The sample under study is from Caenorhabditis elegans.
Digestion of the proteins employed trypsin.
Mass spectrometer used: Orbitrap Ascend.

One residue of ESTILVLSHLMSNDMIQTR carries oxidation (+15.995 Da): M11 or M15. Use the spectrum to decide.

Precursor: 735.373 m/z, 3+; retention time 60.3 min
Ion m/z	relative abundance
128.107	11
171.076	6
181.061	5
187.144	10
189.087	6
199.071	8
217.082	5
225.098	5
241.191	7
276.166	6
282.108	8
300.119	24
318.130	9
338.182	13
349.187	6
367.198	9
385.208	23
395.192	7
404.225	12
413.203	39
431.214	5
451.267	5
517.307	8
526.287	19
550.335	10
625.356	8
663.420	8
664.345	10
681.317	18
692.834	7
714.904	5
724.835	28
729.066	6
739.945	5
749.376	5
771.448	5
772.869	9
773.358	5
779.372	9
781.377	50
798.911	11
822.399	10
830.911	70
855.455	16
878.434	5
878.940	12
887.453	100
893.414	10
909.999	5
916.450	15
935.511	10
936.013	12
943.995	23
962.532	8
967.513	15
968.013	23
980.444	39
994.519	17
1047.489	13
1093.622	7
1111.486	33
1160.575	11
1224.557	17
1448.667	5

The peptide is ESTILVLSHLMSNDM[+15.9949]IQTR, with the modification on M15. y6+ at 779.372, y7+ at 893.414 and y8+ at 980.444 can be matched with the modification on M15, but not with it on M11.

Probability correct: 0.99
Peak assignments:
276.17 → y2+
404.23 → y3+
517.31 → y4+
664.35 → y5+
779.37 → y6+
893.41 → y7+
980.44 → y8+
1111.49 → y9+
681.32 → y11++
1448.67 → y12+
724.84 → y12++
781.38 → y13++
830.91 → y14++
887.45 → y15++
944.00 → y16++
994.52 → y17++
217.08 → b2+
318.13 → b3+
431.21 → b4+
1093.62 → b10+
916.45 → y8-CH4SO+
1047.49 → y9-CH4SO+
1160.58 → y10-CH4SO+
692.83 → y12-CH4SO++
749.38 → y13-CH4SO++
772.87 → y13-NH3++
798.91 → y14-CH4SO++
822.40 → y14-NH3++
855.46 → y15-CH4SO++
878.94 → y15-NH3++
199.07 → b2-H2O+
300.12 → b3-H2O+
413.20 → b4-H2O+
526.29 → b5-H2O+
625.36 → b6-H2O+
962.53 → b9-H2O+
189.09 → a2+
225.10 → internal-SH
338.18 → internal-LSH
451.27 → internal-LSHL